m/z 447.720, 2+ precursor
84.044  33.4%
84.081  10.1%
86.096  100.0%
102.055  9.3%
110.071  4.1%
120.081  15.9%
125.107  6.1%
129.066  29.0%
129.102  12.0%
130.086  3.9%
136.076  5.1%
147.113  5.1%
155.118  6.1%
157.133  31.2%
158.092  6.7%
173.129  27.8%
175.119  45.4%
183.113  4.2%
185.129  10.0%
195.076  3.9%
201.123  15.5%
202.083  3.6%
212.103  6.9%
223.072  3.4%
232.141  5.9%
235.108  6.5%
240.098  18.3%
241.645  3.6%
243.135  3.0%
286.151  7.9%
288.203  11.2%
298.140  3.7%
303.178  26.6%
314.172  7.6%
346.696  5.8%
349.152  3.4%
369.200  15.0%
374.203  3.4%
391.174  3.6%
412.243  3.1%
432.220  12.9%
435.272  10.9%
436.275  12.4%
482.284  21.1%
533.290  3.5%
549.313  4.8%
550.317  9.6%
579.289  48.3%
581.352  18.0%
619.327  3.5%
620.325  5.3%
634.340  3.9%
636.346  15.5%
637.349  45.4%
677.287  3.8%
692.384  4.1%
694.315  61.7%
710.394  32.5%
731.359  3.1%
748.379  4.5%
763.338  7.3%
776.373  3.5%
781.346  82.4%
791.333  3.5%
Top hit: LSDFEQR - 99%
Mods: none; Molecular formula: C38H59N11O14; Calculated monoisotopic mass: 893.4243 Da; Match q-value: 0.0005; Source protein: Thylakoid membrane protein slr0575 (KIW84_011567, A0A9D5BFD0); Location: 277-283
Peak annotations: {"84.044": "imm. E-H2O", "86.096": "imm. L/I", "102.055": "imm. E", "120.081": "imm. F", "158.092": "y1-NH3+", "173.129": "a2+", "175.119": "y1+", "183.113": "b2-H2O+", "201.123": "b2+", "286.151": "y2-NH3+", "298.140": "b3-H2O+", "303.178": "y2+", "391.174": "y6++", "432.220": "y3+", "579.289": "y4+", "677.287": "y5-NH3+", "694.315": "y5+", "763.338": "y6-H2O+", "781.346": "y6+"}
Probably mixed in: ALEVIHGR [z=2] - b2+ 185.129, y2+ 232.141, b3+ 314.172, y3+ 369.200, y4+ 482.284, y5+ 581.352, y6+ 710.394

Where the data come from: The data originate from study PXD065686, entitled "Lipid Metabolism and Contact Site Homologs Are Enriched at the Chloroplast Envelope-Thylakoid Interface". The sample was sourced from Lathyrus oleraceus. Recorded for this sample: material: chloroplast membrane fraction; extract: sucrose gradient membrane fraction, in-gel tryptic digest. Proteolysis was carried out with trypsin. MS used: Orbitrap Eclipse.